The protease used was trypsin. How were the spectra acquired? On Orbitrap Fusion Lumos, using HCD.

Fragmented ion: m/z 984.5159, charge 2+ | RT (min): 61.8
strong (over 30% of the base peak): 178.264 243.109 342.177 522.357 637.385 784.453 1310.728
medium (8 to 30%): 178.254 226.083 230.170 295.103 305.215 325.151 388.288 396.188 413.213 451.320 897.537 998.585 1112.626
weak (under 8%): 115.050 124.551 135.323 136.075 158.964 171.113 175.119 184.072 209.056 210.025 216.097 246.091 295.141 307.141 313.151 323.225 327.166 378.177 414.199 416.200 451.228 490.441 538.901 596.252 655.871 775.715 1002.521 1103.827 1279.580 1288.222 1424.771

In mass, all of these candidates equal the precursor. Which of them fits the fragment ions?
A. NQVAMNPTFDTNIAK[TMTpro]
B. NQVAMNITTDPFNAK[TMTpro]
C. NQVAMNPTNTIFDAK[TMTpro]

The answer is C. Ion matches (b and y): 9 for A, 8 for B and 13 for C.

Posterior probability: 0.99
Annotated peaks: 451.320 = y1, 522.357 = y2, 637.385 = y3, 784.453 = y4, 897.537 = y5, 998.585 = y6, 1112.626 = y7, 1310.728 = y9, 655.871 = y9^2, 1424.771 = y10, 243.109 = b2, 342.177 = b3, 413.213 = b4, 226.083 = b2-NH3, 325.151 = b3-NH3, 396.188 = b4-NH3, 171.113 = int. VA, 216.097 = int. TN, 246.091 = int. MN, 295.141 = int. NPT-H2O, 313.151 = int. NPT, 414.199 = int. PTNT, 416.200 = int. VAMN, 305.215 = whole tag